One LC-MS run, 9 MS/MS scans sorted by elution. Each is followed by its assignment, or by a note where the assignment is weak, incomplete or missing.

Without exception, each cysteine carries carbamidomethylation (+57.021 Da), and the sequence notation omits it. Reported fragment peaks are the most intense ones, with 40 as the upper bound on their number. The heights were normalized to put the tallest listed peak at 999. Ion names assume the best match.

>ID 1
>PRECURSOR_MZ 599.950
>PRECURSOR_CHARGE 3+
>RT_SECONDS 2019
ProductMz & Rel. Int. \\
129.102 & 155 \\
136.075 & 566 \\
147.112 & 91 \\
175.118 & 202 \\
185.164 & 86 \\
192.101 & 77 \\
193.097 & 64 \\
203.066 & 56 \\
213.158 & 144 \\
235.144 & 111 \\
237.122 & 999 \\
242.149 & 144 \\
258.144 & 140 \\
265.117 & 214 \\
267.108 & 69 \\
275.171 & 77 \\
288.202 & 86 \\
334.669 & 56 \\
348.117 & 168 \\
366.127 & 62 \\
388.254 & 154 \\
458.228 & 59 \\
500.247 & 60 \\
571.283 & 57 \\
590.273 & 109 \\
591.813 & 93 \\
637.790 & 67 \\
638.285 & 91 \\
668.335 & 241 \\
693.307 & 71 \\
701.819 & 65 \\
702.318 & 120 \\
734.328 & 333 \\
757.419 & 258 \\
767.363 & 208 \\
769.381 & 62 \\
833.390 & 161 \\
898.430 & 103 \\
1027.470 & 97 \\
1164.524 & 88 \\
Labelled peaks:
237.122,a2
136.075,imm. Y
668.335,y6
265.117,b2
767.363,y13++
129.102,y1-H2O
242.149,int LQ
258.144,y2-H2O
702.318,y12-NH3++
898.430,y8
1027.470,y9
147.112,y1
638.285,y11-NH3++
1164.524,y10
693.307,b12++
267.108,int HE
637.790,y11-H2O++
701.819,y12-H2O++
769.381,y7
500.247,y4
571.283,y5
334.669,y6++
Likeliest peptide: TYLQQHEETPASHEK
Certainty: firm, 99%
Runners-up: -

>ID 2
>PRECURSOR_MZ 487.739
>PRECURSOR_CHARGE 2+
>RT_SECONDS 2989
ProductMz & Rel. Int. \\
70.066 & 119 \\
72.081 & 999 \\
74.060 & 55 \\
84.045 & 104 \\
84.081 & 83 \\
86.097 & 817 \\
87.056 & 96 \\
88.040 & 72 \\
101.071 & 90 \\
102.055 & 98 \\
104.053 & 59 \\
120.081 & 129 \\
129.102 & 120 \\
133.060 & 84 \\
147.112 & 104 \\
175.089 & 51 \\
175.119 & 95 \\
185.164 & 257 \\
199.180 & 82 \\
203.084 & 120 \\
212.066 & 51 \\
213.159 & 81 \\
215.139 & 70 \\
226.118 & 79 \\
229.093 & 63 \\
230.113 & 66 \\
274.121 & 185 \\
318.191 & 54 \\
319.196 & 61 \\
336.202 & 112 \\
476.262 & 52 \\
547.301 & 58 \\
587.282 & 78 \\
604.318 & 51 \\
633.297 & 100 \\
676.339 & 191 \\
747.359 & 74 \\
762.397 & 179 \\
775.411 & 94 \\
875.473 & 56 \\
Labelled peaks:
86.097,imm. L/I
129.102,y1-H2O
84.045,imm. E-H2O
147.112,y1
633.297,y5
102.055,imm. E
87.056,a1
84.081,imm. K-NH3
229.093,b2
212.066,b2-NH3
Likeliest peptide: NNLGNWEK
Certainty: good, 90%
Runners-up: -

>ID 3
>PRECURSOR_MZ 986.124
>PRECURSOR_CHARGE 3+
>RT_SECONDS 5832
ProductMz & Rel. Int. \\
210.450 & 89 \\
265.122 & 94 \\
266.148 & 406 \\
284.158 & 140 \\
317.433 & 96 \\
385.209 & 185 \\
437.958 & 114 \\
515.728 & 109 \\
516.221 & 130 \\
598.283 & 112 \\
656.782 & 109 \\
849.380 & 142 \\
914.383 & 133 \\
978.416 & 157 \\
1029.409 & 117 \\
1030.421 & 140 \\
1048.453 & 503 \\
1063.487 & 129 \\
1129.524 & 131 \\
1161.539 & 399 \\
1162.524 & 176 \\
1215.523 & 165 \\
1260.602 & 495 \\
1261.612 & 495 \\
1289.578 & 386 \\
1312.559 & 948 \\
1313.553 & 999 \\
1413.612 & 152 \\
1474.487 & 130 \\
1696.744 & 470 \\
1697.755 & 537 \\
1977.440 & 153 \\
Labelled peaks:
1313.553,y12 13C
1312.559,y12
1697.755,y16 13C
1048.453,b11
1260.602,b13
1261.612,b13 13C
1696.744,y16
1161.539,b12
385.209,int PSVT
1215.523,y11
1413.612,y13
1030.421,y9 13C
914.383,y8
516.221,b11-NH3++
1029.409,y9
515.728,b11-H2O++
656.782,y12++
Likeliest peptide: NKDSASDTASAIVPSVTPSVDSDDESFSK
Certainty: good, 90%
Runners-up: -

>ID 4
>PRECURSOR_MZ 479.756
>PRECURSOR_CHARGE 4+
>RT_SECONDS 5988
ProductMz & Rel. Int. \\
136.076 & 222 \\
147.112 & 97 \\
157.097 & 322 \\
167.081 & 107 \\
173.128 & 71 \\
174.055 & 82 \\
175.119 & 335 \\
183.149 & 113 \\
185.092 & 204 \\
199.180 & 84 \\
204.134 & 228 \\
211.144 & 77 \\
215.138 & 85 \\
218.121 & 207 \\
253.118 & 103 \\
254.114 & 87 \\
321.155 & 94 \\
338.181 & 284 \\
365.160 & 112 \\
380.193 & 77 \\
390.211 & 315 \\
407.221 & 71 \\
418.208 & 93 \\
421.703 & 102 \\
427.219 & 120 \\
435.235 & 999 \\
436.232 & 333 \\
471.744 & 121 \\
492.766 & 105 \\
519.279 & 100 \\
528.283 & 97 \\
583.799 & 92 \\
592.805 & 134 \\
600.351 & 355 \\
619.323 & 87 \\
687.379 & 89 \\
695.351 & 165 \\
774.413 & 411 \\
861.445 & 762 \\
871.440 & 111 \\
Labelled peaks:
435.235,y3
861.445,y7
175.119,y1
157.097,int PS-CO
338.181,y2
136.076,imm. Y
218.121,y3++
185.092,int PS
592.805,b11++
427.219,b8-H2O++
183.149,int LP-CO
871.440,b8
167.081,int PS-H2O
492.766,b9++
519.279,b10-H2O++
528.283,b10++
321.155,y2-NH3
418.208,y3-NH3
583.799,b11-H2O++
619.323,b6-H2O
215.138,a2
211.144,int LP
380.193,b3
Likeliest peptide: EIHGSLPHLAEPSLPYR
Certainty: firm, 99%
Runners-up: -

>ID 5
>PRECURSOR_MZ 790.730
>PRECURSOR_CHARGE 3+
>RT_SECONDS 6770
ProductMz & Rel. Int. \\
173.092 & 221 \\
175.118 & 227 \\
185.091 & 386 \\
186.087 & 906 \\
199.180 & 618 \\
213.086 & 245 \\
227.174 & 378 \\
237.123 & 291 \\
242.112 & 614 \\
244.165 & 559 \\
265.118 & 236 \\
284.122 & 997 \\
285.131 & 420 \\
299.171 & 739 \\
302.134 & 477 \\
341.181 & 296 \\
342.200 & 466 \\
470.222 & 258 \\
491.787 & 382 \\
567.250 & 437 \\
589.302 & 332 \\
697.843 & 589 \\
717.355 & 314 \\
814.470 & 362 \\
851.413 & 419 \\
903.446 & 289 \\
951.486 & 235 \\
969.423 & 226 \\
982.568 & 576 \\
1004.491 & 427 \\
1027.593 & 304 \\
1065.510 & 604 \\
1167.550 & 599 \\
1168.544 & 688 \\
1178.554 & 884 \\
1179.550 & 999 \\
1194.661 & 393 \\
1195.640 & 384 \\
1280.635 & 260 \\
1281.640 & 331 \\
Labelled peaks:
982.568,y10
567.250,b5
1194.661,y12
491.787,y10++
814.470,y8
Likeliest peptide: SHDVQPFTYTPDPAGALNVNVK
Certainty: tentative, 60%
Runners-up: -

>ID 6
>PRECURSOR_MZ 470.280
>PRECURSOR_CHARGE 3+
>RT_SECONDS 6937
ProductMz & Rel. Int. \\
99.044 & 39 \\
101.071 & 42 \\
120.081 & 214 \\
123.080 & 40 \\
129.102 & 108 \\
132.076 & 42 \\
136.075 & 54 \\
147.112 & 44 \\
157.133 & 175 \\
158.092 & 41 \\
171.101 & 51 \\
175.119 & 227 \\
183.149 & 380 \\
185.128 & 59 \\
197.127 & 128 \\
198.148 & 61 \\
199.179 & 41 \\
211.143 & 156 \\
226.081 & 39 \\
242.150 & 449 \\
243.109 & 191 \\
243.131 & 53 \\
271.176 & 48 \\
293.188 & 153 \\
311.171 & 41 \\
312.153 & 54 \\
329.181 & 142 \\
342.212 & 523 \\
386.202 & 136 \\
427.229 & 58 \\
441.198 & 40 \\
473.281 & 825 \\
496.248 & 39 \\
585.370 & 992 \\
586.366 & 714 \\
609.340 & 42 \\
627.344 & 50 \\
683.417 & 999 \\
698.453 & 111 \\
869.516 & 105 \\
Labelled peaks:
683.417,y6
473.281,y4
586.366,y5
342.212,y6++
242.150,int QL
183.149,int PL-CO
175.119,y1
243.109,int NQ
157.133,a2
211.143,int PL
329.181,int QLS
197.127,int VP
869.516,y8
185.128,b2
427.229,b4
627.344,b6
271.176,a3
609.340,b6-H2O
101.071,imm. Q
158.092,y1-NH3
311.171,int QLS-H2O
Likeliest peptide: ALNQLSVPLGQLR
Certainty: firm, 99%
Runners-up: -

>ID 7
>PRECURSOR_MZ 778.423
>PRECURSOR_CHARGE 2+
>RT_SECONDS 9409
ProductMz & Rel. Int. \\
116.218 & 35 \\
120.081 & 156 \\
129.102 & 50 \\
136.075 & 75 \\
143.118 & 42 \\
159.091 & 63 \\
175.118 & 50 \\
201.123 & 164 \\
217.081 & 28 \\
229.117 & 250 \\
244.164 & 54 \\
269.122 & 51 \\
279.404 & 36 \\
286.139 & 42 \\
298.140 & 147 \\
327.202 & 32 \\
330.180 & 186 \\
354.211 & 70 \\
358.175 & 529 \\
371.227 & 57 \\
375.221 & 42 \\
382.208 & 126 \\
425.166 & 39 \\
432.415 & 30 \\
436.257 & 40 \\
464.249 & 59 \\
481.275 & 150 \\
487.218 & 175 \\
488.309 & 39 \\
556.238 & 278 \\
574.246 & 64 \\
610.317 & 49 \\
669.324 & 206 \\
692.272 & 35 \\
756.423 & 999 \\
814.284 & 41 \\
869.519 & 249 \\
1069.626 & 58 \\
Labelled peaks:
756.423,y7
358.175,b3
556.238,b5-H2O
229.117,int VE
869.519,y8
669.324,b6-H2O
330.180,a3
487.218,b4
201.123,int SL
120.081,imm. F
481.275,int PGNLV
382.208,int LPGN
574.246,b5
1069.626,y10
269.122,int PGN
129.102,y1-H2O
610.317,int PGNLVE
375.221,y3
488.309,y4
327.202,int NLV
217.081,int ES
Likeliest peptide: [-17.0265]-QFVESLLPGNLVEK
Certainty: firm, 99%
Runners-up: -

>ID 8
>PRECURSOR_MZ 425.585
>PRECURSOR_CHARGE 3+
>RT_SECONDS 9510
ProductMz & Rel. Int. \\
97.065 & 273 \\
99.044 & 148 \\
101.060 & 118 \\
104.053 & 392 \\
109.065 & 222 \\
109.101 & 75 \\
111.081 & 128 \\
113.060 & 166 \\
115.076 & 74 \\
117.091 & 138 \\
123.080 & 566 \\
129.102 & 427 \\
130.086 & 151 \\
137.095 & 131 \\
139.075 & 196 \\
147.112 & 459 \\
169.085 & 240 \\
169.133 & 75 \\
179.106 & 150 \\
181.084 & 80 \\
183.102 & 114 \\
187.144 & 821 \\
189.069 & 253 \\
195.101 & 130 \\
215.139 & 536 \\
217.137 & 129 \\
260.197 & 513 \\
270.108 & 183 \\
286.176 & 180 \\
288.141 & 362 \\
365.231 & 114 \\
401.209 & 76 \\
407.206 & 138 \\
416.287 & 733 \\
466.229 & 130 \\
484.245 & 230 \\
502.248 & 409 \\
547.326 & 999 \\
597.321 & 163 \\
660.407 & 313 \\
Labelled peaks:
547.326,y5
187.144,a2
416.287,y4
215.139,b2
260.197,y2
147.112,y1
129.102,y1-H2O
502.248,b5
104.053,imm. M
660.407,y6
189.069,int MG
484.245,b5-H2O
286.176,b3
597.321,b6-H2O
130.086,y1-NH3
Likeliest peptide: TLATDILMGVLK
Certainty: firm, 99%
Runners-up: -

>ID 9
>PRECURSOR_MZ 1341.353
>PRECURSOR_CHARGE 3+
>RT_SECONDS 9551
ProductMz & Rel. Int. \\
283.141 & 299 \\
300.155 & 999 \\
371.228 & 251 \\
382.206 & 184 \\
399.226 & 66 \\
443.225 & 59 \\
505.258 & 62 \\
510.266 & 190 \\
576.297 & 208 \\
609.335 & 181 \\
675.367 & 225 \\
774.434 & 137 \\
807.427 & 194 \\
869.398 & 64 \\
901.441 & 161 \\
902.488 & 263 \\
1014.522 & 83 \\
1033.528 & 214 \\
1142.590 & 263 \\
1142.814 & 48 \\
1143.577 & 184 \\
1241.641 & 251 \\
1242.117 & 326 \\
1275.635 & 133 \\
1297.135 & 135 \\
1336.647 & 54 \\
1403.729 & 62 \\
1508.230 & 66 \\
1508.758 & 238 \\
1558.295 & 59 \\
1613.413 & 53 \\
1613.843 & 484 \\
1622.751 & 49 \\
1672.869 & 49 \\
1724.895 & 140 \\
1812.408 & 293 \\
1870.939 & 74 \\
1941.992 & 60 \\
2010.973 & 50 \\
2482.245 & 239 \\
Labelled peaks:
300.155,b3
1613.843,y15
283.141,int PGQ
1812.408,y33++
902.488,y9
1241.641,y23++
371.228,a4
2482.245,y23
675.367,y6
1033.528,y10
576.297,y5
807.427,y15++
510.266,int PGQVQ
382.206,int VPGQ
609.335,int PGQVQV
1724.895,b16
774.434,y7
1297.135,y24-NH3++
1870.939,y17
399.226,b4
1508.230,y27++
505.258,y4
1403.729,y13
1941.992,y18
Likeliest peptide: AIDVPGQVQVYELQPSNLEAEQPLQEIMGAVVADKDK
Certainty: good, 90%
Runners-up: -

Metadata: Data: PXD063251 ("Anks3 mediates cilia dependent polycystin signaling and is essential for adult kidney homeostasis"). Sample from Mus musculus. Sample conditions: strain: Pkd1 flox/flox; Pax8rtTA; TetOCre; material: primary kidney cell culture; extract: anti-Anks3 immunoprecipitate, 75 kDa gel band. Proteolysis: trypsin. Instrument for these spectra: Q Exactive Plus.